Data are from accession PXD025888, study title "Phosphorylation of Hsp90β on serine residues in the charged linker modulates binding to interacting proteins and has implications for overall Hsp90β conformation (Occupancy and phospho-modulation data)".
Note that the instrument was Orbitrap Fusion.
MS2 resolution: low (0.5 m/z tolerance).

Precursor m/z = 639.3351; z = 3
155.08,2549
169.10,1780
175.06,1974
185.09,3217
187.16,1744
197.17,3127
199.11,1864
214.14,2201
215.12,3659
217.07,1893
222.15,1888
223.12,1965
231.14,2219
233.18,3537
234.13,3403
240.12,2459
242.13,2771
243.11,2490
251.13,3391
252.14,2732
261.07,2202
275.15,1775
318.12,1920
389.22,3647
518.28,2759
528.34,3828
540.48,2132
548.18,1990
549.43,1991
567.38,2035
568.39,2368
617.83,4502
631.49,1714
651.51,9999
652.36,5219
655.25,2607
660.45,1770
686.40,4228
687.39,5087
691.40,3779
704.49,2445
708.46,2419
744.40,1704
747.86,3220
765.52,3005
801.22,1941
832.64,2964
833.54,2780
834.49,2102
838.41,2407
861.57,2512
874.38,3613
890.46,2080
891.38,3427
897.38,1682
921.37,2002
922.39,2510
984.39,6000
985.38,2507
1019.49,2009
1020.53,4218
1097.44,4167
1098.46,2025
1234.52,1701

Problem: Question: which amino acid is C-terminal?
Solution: That is arginine (R).

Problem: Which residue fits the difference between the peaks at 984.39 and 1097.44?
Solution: Taking the difference yields 113.05, in agreement with leucine or isoleucine (L/I), residue mass 113.08.

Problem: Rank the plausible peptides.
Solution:
1. DK(+8)GIFLHLSNQHEFGR(+10) [near certain]

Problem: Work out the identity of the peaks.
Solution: b3^2 (155.08) | y1 (185.09) | y2 (242.13) | y3 (389.22) | y4 (518.28) | y9^2 (549.43) | b10^2 (567.38) | y10^2 (617.83) | b11^2 (631.49) | y5 (655.25) | y12^2 (747.86) | b14^2 (838.41) | y7 (897.38) | y8 (984.39) | y8 13C (985.38) | b9 (1019.49) | y9 (1097.44) | y9 13C (1098.46) | y10 (1234.52)

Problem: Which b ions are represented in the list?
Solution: b3, b9, b10, b11 and b14.

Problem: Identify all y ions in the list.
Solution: y1, y2, y3, y4, y5, y7, y8, y9, y10 and y12.

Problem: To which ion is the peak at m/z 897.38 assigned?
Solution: That's y7 at m/z 897.38, in other words the last 7 residues (NQHEFGR), charge 1+.

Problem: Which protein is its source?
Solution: Multifunctional procollagen lysine hydroxylase and glycosyltransferase LH3 (PLOD3, O60568), residues 499 to 514.